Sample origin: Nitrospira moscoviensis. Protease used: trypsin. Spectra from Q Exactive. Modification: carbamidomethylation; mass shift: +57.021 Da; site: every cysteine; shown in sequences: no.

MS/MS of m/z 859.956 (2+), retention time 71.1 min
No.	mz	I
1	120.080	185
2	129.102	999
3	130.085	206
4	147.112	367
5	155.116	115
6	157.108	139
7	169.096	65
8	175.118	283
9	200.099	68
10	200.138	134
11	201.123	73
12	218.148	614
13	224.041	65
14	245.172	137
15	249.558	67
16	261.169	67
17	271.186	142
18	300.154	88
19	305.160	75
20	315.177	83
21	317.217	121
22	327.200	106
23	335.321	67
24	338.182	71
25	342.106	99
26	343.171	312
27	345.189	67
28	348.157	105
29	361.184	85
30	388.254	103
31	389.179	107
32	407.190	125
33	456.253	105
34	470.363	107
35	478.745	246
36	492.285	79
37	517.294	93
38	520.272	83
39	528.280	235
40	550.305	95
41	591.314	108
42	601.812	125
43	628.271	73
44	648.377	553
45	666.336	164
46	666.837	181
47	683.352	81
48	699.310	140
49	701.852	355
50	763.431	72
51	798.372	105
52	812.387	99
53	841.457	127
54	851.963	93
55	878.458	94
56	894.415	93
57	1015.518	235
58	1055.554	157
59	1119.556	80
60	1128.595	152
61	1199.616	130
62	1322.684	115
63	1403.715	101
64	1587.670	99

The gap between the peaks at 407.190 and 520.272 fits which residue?
For a gap of 113.082, the match is leucine or isoleucine (L/I), with residue mass 113.084.

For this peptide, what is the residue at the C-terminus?
K, that is, lysine.

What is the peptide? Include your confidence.
KYDLALHDVFEAVAK - confident, 99%

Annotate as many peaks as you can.
m/z 120.080: Imm-F
m/z 129.102: y1-H2O
m/z 130.085: y1-NH3
m/z 147.112: y1
m/z 200.138: y2-H2O
m/z 201.123: y2-NH3
m/z 218.148: y2
m/z 300.154: int(DLA)
m/z 317.217: y3
m/z 348.157: int(FEA)
m/z 388.254: y4
m/z 389.179: b3-H2O
m/z 407.190: b3
m/z 478.745: b8++
m/z 517.294: y5
m/z 520.272: b4
m/z 528.280: b9++
m/z 591.314: b5
m/z 601.812: b10++
m/z 666.336: b11++
m/z 666.837: b11++ isotope
m/z 701.852: b12++
m/z 763.431: y7
m/z 841.457: b7
m/z 878.458: y8
m/z 1015.518: y9
m/z 1055.554: b9
m/z 1128.595: y10

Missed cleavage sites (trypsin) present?
1, namely after K1.

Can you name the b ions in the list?
b3, b4, b5, b7, b8, b9, b10, b11 and b12.

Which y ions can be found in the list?
y1, y2, y3, y4, y5, y7, y8, y9 and y10.